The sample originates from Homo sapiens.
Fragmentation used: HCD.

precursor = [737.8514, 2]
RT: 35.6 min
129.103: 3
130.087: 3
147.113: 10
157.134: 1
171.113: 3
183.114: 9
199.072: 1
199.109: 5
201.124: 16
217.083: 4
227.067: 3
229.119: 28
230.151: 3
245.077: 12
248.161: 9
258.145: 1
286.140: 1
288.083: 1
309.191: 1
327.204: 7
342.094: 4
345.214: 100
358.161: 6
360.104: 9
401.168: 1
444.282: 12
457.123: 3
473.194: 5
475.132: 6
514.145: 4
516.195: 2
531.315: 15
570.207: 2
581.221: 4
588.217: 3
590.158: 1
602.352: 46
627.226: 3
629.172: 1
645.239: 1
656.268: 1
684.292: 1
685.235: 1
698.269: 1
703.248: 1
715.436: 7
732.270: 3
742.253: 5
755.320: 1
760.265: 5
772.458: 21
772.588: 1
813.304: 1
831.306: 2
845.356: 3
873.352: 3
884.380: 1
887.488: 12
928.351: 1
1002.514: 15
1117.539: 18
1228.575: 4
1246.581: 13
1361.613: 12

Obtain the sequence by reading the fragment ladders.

Precursor at m/z 737.8514 and 2+, hence neutral mass 1473.688 Da.

y series, C-terminal end first, starting from the mass of water plus a proton (19.018):
y1 147.113: +128.095 = K
y2 248.161: +101.048 = T
y3 345.214: +97.053 = P
y4 444.282: +99.068 = V
y5 531.315: +87.033 = S
y6 602.352: +71.037 = A
y7 715.436: +113.084 = L/I
y8 772.458: +57.022 = G
y9 887.488: +115.030 = D
y10 1002.514: +115.026 = D
y11 1117.539: +115.025 = D
y12 1246.581: +129.042 = E
y13 1361.613: +115.032 = D
Gap between the last y ion and the whole peptide (MH+): 113.08 = L/I

b ladder (N-terminus first), start = proton (1.007):
b2 229.119: +228.112 = a gap (could be D + L/I, or E + V, or M + P, in either order)
b3 358.161: +129.042 = E
b4 473.194: +115.033 = D
b5 588.217: +115.023 = D
b6 703.248: +115.031 = D
b7 760.265: +57.017 = G
b8 873.352: +113.087 = L/I

The spectrum is assigned to LDEDDDGIASVPTK, calculated mass 1473.683 Da. The mass differences alone cannot distinguish L from I.

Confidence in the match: 0.99
What each peak is: y1-H2O = 129.103, y1-NH3 = 130.087, y1 = 147.113, internal GI = 171.113, internal PT = 199.109, a2 = 201.124, internal DE-CO = 217.083, internal DE-H2O = 227.067, b2 = 229.119, y2-H2O = 230.151, internal DE = 245.077, y2 = 248.161, internal ASV = 258.145, internal DGI = 286.140, internal DDG = 288.083, y3-H2O = 327.204, internal DED-H2O = 342.094, y3 = 345.214, b3 = 358.161, internal DED = 360.104, internal DDGI = 401.168, y4 = 444.282, b4 = 473.194, internal DEDD = 475.132, y5 = 531.315, b5-H2O = 570.207, b5 = 588.217, y6 = 602.352, b6-H2O = 685.235, b6 = 703.248, y7 = 715.436, a7 = 732.270, b7-H2O = 742.253, b7 = 760.265, y8 = 772.458, a8 = 845.356, b8 = 873.352, y9 = 887.488, y10 = 1002.514, y11 = 1117.539, y12-H2O = 1228.575, y12 = 1246.581, y13 = 1361.613